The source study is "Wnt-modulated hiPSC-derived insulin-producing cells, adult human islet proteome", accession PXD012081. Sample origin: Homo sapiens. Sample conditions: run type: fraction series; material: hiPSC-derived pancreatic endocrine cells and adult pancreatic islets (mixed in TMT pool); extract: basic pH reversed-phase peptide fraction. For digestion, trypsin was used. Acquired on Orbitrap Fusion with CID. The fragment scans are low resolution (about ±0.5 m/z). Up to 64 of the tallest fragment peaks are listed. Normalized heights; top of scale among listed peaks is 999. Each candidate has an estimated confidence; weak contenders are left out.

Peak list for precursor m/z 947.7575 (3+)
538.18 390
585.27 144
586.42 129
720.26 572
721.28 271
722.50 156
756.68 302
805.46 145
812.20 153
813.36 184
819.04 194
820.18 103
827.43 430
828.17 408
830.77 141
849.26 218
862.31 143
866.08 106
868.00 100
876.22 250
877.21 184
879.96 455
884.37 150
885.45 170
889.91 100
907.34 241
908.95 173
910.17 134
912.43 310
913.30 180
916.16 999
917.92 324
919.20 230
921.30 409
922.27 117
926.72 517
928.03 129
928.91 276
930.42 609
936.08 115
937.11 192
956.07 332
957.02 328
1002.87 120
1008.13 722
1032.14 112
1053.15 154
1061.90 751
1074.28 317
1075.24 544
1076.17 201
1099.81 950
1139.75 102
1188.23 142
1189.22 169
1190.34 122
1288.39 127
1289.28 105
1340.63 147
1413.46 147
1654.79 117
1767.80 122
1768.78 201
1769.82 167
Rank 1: [TMT6plex]-YEC[Carbamidomethyl]NC[Carbamidomethyl]PPDFQLNPTGVGC[Carbamidomethyl]VDNR
Est. probability: 90%
Mods: a TMT 6/10/11-plex tag on the N-terminus, carbamidomethylation on C3, carbamidomethylation on C5 and carbamidomethylation on C18
Explained intensity: 23%
Protein: Fibrillin-2 (FBN2, P35556)
Order not shown by the fragments: Y1-C5, P7-L11, P13-T14, G17-R22
Ion assignments:
720.26 → y6
721.28 → y6 isotope
819.04 → y7
820.18 → y7 isotope
827.43 → b11++
876.22 → y8
884.37 → b12++
956.07 → b5
1002.87 → b15-H2O++
1053.15 → b6
1061.90 → b16++
1074.28 → y10
1188.23 → y11
1767.80 → b12